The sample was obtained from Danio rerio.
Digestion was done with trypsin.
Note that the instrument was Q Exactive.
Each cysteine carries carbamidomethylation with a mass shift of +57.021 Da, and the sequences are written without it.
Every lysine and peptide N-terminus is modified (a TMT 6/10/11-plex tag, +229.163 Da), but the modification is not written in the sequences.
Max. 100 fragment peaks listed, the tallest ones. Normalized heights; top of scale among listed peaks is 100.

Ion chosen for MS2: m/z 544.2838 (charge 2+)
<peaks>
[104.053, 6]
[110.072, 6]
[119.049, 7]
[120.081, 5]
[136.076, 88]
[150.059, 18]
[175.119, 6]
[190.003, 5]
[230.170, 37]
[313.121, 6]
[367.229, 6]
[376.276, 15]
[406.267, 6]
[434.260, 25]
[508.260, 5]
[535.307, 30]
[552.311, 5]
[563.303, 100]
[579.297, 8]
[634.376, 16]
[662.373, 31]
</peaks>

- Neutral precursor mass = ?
  First m/z − 1.00728, then × 2: 1086.553 Da.

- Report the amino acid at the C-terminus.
  Methionine [M].

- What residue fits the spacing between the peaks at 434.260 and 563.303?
  With a residue mass of 129.043, glutamate (E) matches the gap of 129.043.

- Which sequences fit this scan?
  GFEVLYM
Confidence in the match: 98%

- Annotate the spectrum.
  immonium M = 104.053, immonium F = 120.081, immonium Y = 136.076, y_1 = 150.059, whole tag = 230.170, y_2 = 313.121, a_2 = 406.267, b_2 = 434.260, a_3 = 535.307, b_3 = 563.303, a_4 = 634.376, b_4 = 662.373